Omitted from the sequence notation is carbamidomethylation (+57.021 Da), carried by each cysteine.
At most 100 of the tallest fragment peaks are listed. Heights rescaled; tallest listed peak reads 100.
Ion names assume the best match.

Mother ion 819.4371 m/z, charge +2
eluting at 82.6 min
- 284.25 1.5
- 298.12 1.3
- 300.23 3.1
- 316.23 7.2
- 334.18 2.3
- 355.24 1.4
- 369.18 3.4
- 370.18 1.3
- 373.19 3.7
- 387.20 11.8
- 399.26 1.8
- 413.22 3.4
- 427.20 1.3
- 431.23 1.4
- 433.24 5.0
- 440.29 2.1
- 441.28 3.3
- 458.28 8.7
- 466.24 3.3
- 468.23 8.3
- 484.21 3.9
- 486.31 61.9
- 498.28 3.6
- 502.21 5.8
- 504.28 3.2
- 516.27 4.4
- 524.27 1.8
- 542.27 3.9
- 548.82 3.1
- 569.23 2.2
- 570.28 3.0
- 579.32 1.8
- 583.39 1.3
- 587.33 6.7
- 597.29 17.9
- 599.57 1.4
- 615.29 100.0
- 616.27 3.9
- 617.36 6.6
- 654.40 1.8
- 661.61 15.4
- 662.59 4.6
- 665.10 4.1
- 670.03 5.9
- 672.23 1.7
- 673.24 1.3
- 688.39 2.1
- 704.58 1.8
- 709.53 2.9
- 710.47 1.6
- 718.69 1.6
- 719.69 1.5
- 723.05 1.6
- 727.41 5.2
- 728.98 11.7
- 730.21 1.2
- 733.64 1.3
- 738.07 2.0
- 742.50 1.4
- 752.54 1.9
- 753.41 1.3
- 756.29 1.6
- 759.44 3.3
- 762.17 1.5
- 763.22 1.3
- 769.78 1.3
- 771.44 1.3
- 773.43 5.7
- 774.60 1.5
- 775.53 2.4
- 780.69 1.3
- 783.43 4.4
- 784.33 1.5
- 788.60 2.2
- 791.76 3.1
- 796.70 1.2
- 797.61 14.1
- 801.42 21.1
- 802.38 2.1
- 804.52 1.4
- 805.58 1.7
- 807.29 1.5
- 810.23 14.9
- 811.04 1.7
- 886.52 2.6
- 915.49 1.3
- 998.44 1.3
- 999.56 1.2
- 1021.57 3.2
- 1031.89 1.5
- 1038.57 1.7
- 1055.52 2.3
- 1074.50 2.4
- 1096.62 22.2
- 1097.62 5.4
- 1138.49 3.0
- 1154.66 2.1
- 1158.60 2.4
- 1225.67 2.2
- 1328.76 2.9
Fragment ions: 300.23: b3, 413.22: b4, 542.27: b5, 548.82: y9++, 617.36: y5, 670.03: y11++, 727.41: y12++, 728.98: b13++, 773.43: y6, 774.60: y6 13C, 810.23: precursor-H2O++, 886.52: y7, 1021.57: b9, 1096.62: y9, 1097.62: y9 13C, 1158.60: b10, 1225.67: y10, 1328.76: b12
Best hit: SPDLEPILRHGIQY [99%]
Chemical formula: C74H116N20O22
Precursor error: +1.4 ppm
Protein's organism: Homo sapiens
Termini: one end was not made by the enzyme

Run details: The analysed material came from Homo sapiens. Recorded for this sample: method: Orbitrap Fusion Lumos, chymotrypsin digest, CID. enzyme=chymotrypsin. The technique used to fragment the peptides was CID. Fragment masses are of low resolution, good to about 0.5 m/z.